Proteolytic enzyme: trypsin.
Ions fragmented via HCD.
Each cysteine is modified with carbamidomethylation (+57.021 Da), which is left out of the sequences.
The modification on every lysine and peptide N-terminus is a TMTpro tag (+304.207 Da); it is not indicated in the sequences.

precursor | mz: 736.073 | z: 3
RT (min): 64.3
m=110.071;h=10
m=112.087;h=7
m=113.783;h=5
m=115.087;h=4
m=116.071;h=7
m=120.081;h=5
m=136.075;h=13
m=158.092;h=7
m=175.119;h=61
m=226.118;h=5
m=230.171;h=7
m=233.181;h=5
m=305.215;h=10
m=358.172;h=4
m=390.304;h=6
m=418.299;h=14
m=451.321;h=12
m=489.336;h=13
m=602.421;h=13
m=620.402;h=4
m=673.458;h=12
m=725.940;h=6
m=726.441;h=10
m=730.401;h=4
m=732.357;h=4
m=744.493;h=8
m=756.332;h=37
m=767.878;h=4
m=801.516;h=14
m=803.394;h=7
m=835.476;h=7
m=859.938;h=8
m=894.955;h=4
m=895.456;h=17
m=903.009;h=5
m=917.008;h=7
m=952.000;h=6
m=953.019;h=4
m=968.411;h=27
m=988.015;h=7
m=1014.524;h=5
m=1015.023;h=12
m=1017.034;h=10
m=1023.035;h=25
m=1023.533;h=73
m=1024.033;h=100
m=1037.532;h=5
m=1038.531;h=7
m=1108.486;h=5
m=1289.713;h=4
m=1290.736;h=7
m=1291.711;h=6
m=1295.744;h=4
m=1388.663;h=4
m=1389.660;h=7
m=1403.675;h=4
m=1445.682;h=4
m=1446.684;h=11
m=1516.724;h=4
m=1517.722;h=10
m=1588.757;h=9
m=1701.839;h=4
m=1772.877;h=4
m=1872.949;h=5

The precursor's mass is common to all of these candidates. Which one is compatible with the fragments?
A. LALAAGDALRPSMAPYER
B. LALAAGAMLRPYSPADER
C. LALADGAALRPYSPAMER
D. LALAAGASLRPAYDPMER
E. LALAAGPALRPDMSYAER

Result: E, LALAAGPALRPDMSYAER. Matched b and y ion counts: 8 for A, 8 for B, 6 for C, 8 for D and 11 for E.

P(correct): 99%
Peak identities:
175.119 → y1
756.332 → y6
968.411 → y8
894.955 → y17 2+
418.299 → b1
489.336 → b2
602.421 → b3
673.458 → b4
744.493 → b5
801.516 → b6
725.940 → b12 2+
158.092 → y1-NH3
358.172 → y3-NH3
1388.663 → y12-NH3
1445.682 → y13-NH3
1516.724 → y14-NH3
390.304 → a1
730.401 → parent-NH3 3+
226.118 → AGP internal
112.087 → immonium R-NH3
136.075 → immonium Y
305.215 → whole tag
1389.660 → y12-NH3 isotope